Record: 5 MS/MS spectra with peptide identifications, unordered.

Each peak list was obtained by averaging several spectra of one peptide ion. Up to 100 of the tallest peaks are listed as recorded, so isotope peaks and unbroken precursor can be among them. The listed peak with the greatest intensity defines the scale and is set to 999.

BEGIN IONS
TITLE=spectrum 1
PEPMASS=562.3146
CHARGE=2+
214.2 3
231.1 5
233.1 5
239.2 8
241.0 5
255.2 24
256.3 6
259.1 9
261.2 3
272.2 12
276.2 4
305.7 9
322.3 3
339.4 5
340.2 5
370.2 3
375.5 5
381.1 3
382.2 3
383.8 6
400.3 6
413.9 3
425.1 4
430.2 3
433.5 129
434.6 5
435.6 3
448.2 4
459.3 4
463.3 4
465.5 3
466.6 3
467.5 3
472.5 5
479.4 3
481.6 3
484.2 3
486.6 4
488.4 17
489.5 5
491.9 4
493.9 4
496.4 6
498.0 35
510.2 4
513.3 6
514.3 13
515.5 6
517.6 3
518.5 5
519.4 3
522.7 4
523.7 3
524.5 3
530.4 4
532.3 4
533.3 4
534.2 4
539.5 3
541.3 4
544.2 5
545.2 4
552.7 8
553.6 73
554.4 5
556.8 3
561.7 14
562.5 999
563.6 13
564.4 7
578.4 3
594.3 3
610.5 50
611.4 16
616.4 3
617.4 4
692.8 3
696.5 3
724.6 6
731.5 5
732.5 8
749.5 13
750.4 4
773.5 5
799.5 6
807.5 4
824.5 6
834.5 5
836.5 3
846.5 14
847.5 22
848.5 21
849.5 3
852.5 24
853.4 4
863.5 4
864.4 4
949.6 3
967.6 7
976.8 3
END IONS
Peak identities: 433.5 is y7(2+) | 553.6 is p-H2O(2+) | 610.5 is y5 | 498.0 is y8(2+) | 852.5 is b7 | 255.2 is y2-NH3 | 611.4 is b5 | 514.3 is b4 | 749.5 is y6-NH3 | 272.2 is y2 | 259.1 is b2 | 515.5 is b4 iso1 | 400.3 is y3 | 513.3 is y4 | 834.5 is b7-H2O | 231.1 is a2 | 750.4 is y6-NH3 iso1 | 853.4 is b7 iso1 | 594.3 is b5-NH3 | 949.6 is b8
Top hit: EEVRPLQPR
Estimated confidence: near certain
Competing matches: n/a
Modifications: none

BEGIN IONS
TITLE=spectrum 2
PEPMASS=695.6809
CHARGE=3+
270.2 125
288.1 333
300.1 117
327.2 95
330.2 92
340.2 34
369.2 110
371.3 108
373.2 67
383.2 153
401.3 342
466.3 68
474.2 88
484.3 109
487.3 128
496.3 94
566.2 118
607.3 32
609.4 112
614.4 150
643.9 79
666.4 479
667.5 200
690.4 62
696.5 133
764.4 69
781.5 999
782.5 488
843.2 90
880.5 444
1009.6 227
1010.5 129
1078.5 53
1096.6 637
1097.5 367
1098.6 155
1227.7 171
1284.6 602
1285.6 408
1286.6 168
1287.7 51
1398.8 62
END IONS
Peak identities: 781.5 is y7 | 1096.6 is y10 | 1284.6 is y12 | 782.5 is y7 iso1 | 666.4 is y6 | 880.5 is y8 | 1285.6 is y12 iso1 | 1097.5 is y10 iso1 | 401.3 is y3 | 288.1 is y2 | 1009.6 is y9 | 667.5 is y6 iso1 | 1227.7 is y11 | 383.2 is b4-H2O or y3-H2O | 614.4 is y11(2+) | 1010.5 is y9 iso1 | 270.2 is y2-H2O | 300.1 is b3 | 609.4 is y5 | 843.2 is y16(2+) or b17(2+) | 643.9 is b13-H2O(2+) | 764.4 is y7-NH3 | 373.2 is a4 | 1078.5 is y10-H2O
Top hit: ADITGETLGMSEVN[+0.9840]GHALIR
Estimated confidence: near certain
Competing matches: n/a
Modifications: deamidation on N14

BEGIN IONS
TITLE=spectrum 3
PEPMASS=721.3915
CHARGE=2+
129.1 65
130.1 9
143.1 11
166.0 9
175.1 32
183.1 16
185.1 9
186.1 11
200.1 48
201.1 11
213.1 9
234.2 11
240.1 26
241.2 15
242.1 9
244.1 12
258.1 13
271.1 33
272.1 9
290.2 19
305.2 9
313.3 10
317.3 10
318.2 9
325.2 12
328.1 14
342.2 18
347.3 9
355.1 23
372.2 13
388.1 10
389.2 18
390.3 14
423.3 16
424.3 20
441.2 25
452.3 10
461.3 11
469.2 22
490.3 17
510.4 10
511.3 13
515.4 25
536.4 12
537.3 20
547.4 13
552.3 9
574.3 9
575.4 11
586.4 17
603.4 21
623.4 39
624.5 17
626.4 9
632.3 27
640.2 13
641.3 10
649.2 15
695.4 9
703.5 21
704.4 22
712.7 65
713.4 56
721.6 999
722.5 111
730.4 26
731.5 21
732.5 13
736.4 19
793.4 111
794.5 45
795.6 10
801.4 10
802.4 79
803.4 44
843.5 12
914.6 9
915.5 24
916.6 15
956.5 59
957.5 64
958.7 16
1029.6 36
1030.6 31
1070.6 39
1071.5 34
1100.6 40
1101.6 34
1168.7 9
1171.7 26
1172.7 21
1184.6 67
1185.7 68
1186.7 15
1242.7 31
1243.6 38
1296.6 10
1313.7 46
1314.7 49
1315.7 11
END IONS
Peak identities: 802.4 is y7 | 712.7 is p-H2O(2+) | 200.1 is b2 | 803.4 is y7 iso1 | 1100.6 is y10 | 1029.6 is y9 | 1101.6 is y10 iso1 | 271.1 is b3 | 175.1 is y1 | 1242.7 is y12 | 1171.7 is y11 | 515.4 is y9(2+) | 915.5 is y8 | 1172.7 is y11 iso1 | 603.4 is y5 | 290.2 is y2 | 342.2 is b4 | 389.2 is y3 | 490.3 is y4 | 183.1 is b2-NH3 | 916.6 is y8 iso1 | 372.2 is y3-NH3 | 640.2 is b7 | 325.2 is b4-NH3
Top hit: AQAAANIAQLTVN[+0.9840]R
Estimated confidence: near certain
Competing matches: n/a
Modifications: deamidation on N13

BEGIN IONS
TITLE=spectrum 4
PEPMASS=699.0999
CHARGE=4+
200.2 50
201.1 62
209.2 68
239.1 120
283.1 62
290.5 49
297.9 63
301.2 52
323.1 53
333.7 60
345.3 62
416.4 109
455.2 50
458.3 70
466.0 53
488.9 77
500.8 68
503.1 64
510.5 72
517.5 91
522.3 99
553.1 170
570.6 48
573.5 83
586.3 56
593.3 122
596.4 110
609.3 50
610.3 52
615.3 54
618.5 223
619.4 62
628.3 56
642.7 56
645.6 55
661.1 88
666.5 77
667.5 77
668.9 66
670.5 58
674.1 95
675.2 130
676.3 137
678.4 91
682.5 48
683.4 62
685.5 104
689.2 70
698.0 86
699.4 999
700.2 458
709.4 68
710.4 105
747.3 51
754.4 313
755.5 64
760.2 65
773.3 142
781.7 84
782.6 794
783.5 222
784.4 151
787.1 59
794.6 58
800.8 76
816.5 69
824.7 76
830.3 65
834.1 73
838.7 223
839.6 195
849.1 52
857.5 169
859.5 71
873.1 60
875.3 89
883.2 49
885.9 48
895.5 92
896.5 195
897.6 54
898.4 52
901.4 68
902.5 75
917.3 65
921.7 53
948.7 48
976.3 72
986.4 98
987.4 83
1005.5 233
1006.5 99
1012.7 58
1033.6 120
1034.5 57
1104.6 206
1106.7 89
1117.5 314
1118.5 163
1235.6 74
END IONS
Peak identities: 782.6 is y15(2+) | 1117.5 is b10 | 754.4 is y14(2+) | 618.5 is y11(2+) | 1104.6 is y10 | 896.5 is y8 | 857.5 is b8 | 1118.5 is b10 iso1 | 1033.6 is y9 | 596.4 is b5-H2O | 416.4 is y4 | 710.4 is y13(2+) or b20(3+) | 685.5 is b6 | 895.5 is y17(2+) | 517.5 is y9(2+) | 666.5 is y6 | 1235.6 is y11 | 345.3 is y3 | 333.7 is y6(2+) | 1034.5 is y9 iso1 | 586.3 is a5 | 897.6 is y8 iso1
Top hit: ELSHFAN[+0.9840]GFLIGSALMAHDDLHAAVR
Estimated confidence: near certain
Competing matches: n/a
Modifications: deamidation on N7

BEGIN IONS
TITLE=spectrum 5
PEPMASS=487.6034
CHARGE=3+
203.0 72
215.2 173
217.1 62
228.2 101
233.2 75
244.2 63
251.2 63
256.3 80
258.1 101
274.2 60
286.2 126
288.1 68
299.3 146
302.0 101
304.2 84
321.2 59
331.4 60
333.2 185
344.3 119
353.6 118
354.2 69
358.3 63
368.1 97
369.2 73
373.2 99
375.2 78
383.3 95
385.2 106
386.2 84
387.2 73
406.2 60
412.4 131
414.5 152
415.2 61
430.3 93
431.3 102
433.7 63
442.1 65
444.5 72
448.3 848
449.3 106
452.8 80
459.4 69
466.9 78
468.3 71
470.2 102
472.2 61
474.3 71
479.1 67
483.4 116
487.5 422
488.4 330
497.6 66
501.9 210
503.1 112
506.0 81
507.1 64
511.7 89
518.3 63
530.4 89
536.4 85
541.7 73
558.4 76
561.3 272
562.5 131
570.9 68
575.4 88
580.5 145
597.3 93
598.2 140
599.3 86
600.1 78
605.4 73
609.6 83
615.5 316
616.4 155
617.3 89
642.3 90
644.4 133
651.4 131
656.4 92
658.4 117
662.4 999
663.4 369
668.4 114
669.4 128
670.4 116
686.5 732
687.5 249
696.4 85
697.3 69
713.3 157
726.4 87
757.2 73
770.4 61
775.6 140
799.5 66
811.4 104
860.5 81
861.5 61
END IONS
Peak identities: 662.4 is y6 | 448.3 is y4 | 686.5 is b7 | 663.4 is y6 iso1 | 615.5 is b6 | 561.3 is y5 | 687.5 is b7 iso1 | 333.2 is y3 | 775.6 is y7 | 644.4 is y6-H2O | 483.4 is b5-H2O | 449.3 is y4 iso1 | 431.3 is y4-NH3 | 430.3 is y4-H2O | 799.5 is b8
Top hit: KTIASNAITIN[+0.9840]GEK
Estimated confidence: near certain
Competing matches: n/a
Modifications: deamidation on N11

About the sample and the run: Taxon: Escherichia coli. The experiment used HCD for fragmentation. Fragments were measured at unit resolution, so match them within 0.5 m/z.